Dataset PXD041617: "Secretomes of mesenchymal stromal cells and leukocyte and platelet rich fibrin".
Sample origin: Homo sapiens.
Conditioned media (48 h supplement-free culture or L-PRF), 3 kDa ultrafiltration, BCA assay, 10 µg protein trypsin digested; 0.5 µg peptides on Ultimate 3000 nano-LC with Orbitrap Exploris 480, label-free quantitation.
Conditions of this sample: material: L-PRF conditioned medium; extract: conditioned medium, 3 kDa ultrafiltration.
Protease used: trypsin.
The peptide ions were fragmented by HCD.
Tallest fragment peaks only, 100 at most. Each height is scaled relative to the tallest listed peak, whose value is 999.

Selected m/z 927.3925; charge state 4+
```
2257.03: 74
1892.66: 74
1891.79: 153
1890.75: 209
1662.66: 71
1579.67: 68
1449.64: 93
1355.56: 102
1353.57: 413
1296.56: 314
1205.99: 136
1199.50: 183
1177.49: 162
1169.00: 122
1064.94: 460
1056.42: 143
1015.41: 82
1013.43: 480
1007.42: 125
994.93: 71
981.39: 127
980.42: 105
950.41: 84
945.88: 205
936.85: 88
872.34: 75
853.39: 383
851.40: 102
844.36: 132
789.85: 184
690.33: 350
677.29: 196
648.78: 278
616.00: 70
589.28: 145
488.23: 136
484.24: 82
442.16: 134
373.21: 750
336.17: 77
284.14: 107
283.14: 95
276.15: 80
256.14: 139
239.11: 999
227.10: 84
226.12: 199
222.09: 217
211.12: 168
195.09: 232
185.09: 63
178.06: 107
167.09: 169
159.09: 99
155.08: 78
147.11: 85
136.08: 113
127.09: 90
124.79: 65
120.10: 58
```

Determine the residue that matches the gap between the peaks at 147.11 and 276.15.
The spacing of 129.04 matches glutamate (E), whose residue mass is 129.04.

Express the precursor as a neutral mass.
Result 3705.541 Da; calc: (m/z − 1.00728) × 4.

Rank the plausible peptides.
THPSEGLEENYC(+57.02)RNPDNDPQGPWC(+57.02)YTTDPEK [near certain]

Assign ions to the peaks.
y1 at 147.11, y2 at 276.15, y3 at 373.21, y4 at 488.23, y5 at 589.28, y6 at 690.33, y7 at 853.39, y8 at 1013.43, y9 at 1199.50, y10 at 1296.56, y10(2+) at 648.78, y11 at 1353.57, y11(2+) at 677.29, y13(2+) at 789.85, b2 at 239.11, b3 at 336.17, b8 at 851.40, b9 at 980.42, b14(2+) at 844.36, b16(2+) at 950.41, b17(2+) at 1007.42, b18(2+) at 1064.94, b20(2+) at 1177.49, b21(2+) at 1205.99, y22-NH3(2+) at 1355.56, b18-NH3(2+) at 1056.42, b20-NH3(2+) at 1169.00, a2 at 211.12, GP-CO internal at 127.09, GP internal at 155.08, PS internal at 185.09, PQ internal at 226.12, PE internal at 227.10, PW-CO internal at 256.14, PQG internal at 283.14, PW internal at 284.14, PDND internal at 442.16, imm Y at 136.08, imm W at 159.09

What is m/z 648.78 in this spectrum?
The signal at m/z 648.78 corresponds to y10(2+), namely the last 10 residues (PWCYTTDPEK), charge 2+.

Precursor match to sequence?
Error +1.0 ppm vs. calculated m/z 927.3916.